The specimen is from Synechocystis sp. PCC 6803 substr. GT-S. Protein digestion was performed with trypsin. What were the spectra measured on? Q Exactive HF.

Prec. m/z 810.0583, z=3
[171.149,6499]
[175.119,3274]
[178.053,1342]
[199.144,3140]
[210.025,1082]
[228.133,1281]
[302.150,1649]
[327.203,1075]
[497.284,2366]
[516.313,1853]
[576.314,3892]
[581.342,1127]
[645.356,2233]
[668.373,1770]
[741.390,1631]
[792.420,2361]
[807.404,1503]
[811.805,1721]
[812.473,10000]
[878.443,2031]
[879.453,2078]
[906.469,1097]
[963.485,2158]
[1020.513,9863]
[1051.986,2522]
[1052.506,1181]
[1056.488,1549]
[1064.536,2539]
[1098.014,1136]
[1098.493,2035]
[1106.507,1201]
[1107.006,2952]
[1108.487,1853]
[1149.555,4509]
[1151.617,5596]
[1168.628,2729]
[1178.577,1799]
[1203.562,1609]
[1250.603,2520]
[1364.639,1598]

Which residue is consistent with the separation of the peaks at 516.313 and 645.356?
gap=129.043; residue=glutamate (E); residue mass=129.043

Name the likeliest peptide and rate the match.
1. VVQGSAHQAWNTEGGNFEELVR | 99%

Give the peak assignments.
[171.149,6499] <a2>
[175.119,3274] <y1>
[178.053,1342] <unassigned>
[199.144,3140] <b2>
[210.025,1082] <unassigned>
[228.133,1281] <internal VQ>
[302.150,1649] <unassigned>
[327.203,1075] <b3>
[497.284,2366] <unassigned>
[516.313,1853] <y4>
[576.314,3892] <unassigned>
[581.342,1127] <unassigned>
[645.356,2233] <y5>
[668.373,1770] <unassigned>
[741.390,1631] <unassigned>
[792.420,2361] <y6>
[807.404,1503] <b8>
[811.805,1721] <unassigned>
[812.473,10000] <unassigned>
[878.443,2031] <b9>
[879.453,2078] <b9 isotope>
[906.469,1097] <y7>
[963.485,2158] <y8>
[1020.513,9863] <y9>
[1051.986,2522] <unassigned>
[1052.506,1181] <unassigned>
[1056.488,1549] <unassigned>
[1064.536,2539] <b10>
[1098.014,1136] <unassigned>
[1098.493,2035] <unassigned>
[1106.507,1201] <y20-H2O 2+>
[1107.006,2952] <y20-NH3 2+>
[1108.487,1853] <unassigned>
[1149.555,4509] <y10>
[1151.617,5596] <unassigned>
[1168.628,2729] <unassigned>
[1178.577,1799] <b11>
[1203.562,1609] <unassigned>
[1250.603,2520] <y11>
[1364.639,1598] <y12>

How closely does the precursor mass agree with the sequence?
A theoretical m/z of 810.0595 puts the error at -1.5 ppm.

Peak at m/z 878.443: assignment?
It is b9 at m/z 878.443: the first 9 residues (VVQGSAHQA), charge 1+.

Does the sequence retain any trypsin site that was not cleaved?
Zero.

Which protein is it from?
Adenylosuccinate lyase (purB, P74384), residues 374 to 395.